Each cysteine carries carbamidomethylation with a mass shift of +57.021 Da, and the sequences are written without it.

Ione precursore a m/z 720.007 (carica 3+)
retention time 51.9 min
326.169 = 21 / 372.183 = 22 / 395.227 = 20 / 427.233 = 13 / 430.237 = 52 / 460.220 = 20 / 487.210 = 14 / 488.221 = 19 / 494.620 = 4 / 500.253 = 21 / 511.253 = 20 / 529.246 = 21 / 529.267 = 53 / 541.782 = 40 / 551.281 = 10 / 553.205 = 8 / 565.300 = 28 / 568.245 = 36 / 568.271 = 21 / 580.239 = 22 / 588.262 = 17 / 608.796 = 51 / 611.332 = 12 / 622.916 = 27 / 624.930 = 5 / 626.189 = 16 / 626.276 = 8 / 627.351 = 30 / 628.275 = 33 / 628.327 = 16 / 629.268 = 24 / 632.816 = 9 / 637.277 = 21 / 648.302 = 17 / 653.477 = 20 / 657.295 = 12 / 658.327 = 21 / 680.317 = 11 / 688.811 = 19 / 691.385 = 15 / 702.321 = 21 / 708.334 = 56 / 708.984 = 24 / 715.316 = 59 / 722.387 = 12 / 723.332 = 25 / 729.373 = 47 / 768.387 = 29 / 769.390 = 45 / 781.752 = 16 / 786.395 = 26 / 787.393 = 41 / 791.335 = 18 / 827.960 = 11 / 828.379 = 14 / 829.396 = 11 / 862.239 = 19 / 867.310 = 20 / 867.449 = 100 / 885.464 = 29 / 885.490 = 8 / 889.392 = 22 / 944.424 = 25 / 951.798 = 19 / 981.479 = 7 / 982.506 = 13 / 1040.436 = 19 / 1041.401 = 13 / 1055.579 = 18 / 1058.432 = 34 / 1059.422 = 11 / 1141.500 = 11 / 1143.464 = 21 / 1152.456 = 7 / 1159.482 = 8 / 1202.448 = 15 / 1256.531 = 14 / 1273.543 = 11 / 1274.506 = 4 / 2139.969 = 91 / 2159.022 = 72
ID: EN[Deamidated]GKVVTGVNTDDNGDFTFK
Confidence: highly likely, 85%
Modifications: deamidation on N2
Elemental formula: C92H140N24O36
Calculated mass: 2156.9862 Da
Matched intensity: 37%
Bond coverage: 9 of 19
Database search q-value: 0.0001
Taxon: Flavobacterium johnsoniae
Peak identities: {"internal TGVN": 372.183, "y3": 395.227, "b10^2": 500.253, "b5-H2O": 511.253, "b5": 529.267, "b11-H2O^2": 541.782, "y10^2": 580.239, "y11-H2O^2": 628.275, "b6": 628.327, "y11^2": 637.277, "b13-NH3^2": 657.295, "y13^2": 715.316, "b7": 729.373, "b8-H2O": 768.387, "b8": 786.395, "y7": 828.379, "b9-H2O": 867.449, "b9": 885.464, "b10-H2O": 981.479, "y9-H2O": 1040.436, "y9-NH3": 1041.401, "y9": 1058.432, "y10-H2O": 1141.500, "y10": 1159.482, "y11-NH3": 1256.531, "y11": 1273.543}

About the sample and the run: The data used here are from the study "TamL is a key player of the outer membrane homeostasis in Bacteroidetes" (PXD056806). In terms of species, the sample is from Flavobacterium johnsoniae. Sample conditions: medium: CYE medium. Proteins were digested with trypsin. Spectra from timsTOF Pro.